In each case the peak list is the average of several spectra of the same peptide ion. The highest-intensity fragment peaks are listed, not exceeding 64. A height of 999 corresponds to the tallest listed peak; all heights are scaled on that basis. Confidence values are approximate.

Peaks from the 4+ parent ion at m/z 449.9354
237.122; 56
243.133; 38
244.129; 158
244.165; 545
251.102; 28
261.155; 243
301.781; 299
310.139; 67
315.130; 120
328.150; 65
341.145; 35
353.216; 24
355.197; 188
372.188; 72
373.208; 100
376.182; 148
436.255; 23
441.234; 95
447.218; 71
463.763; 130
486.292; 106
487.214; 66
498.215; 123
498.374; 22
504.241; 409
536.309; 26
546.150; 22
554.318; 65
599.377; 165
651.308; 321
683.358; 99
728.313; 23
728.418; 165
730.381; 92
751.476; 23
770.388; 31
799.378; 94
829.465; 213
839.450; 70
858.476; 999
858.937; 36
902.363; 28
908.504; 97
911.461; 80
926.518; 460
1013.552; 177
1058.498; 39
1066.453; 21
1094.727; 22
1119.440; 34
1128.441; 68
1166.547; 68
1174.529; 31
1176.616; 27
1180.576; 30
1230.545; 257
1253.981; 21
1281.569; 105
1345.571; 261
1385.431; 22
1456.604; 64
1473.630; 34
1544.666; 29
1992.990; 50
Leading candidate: T[+79.9663]AAQDGDM[+15.9949]IFFGADNK
ID confidence: firm, 99%
Intensity explained: 32%; Source protein: Aspartate--tRNA ligase (aspS, P21889); Position in protein: 384-399; Taxon: Escherichia coli; Order taken from the database: T1-A2, G6-D7, I9-F10, N15-K16
Peak assignments:
237.122; 56 <none>
243.133; 38 <none>
244.129; 158 <y(2)-NH3>
244.165; 545 <none>
251.102; 28 <none>
261.155; 243 <y(2)>
301.781; 299 <none>
310.139; 67 <none>
315.130; 120 <internal AQD>
328.150; 65 <none>
341.145; 35 <none>
353.216; 24 <none>
355.197; 188 <none>
372.188; 72 <none>
373.208; 100 <none>
376.182; 148 <y(3)>
436.255; 23 <none>
441.234; 95 <none>
447.218; 71 <y(4)>
463.763; 130 <none>
486.292; 106 <none>
487.214; 66 <y(5)-NH3>
498.215; 123 <none>
498.374; 22 <none>
504.241; 409 <y(5)>
536.309; 26 <none>
546.150; 22 <none>
554.318; 65 <none>
599.377; 165 <none>
651.308; 321 <y(6)>
683.358; 99 <none>
728.313; 23 <y(13)-H2O^2>
728.418; 165 <none>
730.381; 92 <none>
751.476; 23 <none>
770.388; 31 <none>
799.378; 94 <none>
829.465; 213 <none>
839.450; 70 <none>
858.476; 999 <none>
858.937; 36 <none>
902.363; 28 <none>
908.504; 97 <none>
911.461; 80 <y(8)>
926.518; 460 <none>
1013.552; 177 <none>
1058.498; 39 <y(9)>
1066.453; 21 <none>
1094.727; 22 <none>
1119.440; 34 <none>
1128.441; 68 <none>
1166.547; 68 <y(11)-CH4SO>
1174.529; 31 <none>
1176.616; 27 <none>
1180.576; 30 <none>
1230.545; 257 <y(11)>
1253.981; 21 <none>
1281.569; 105 <y(12)-CH4SO>
1345.571; 261 <y(12)>
1385.431; 22 <none>
1456.604; 64 <y(13)-NH3>
1473.630; 34 <y(13)>
1544.666; 29 <y(14)>
1992.990; 50 <none>

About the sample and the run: The biological material was derived from Escherichia coli. Fragmentation technique: HCD.